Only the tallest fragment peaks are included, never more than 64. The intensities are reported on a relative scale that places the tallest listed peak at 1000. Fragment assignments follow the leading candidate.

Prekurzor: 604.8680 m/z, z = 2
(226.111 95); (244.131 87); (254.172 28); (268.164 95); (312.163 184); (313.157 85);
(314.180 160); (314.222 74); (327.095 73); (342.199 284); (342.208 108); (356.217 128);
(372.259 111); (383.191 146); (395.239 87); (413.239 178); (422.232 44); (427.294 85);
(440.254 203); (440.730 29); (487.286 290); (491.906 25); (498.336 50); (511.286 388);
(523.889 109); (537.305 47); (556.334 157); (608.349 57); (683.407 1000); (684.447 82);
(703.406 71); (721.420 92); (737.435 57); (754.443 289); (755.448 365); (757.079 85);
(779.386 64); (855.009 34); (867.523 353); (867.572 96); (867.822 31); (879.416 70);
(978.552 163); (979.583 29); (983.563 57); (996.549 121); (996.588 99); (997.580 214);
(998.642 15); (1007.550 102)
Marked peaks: 268.164: int. APV; 342.199: b3; 342.208: y6(2+); 356.217: int. LEI; 372.259: y3; 383.191: int. APVD; 487.286: y4; 537.305: int. PVDKP; 683.407: y6; 754.443: y7; 867.523: y8; 978.552: y9-H2O
Best hit: VLEIAPVDKPK [firm]
Modifications: none | Chemical formula: C56H97N13O16 | Cleavages seen: 5 of 10 | Protein match: Tyrosine-protein phosphatase non-receptor type (ptpn6, A0A8C9YVH6) | Precursor neutral mass: 1207.721 Da | Residues whose order the peaks leave open: V1-E3, P6-V7, K9-K11

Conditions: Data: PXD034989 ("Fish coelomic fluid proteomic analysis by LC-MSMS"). Peptides were produced with trypsin as the protease. Analysis was carried out on timsTOF Pro.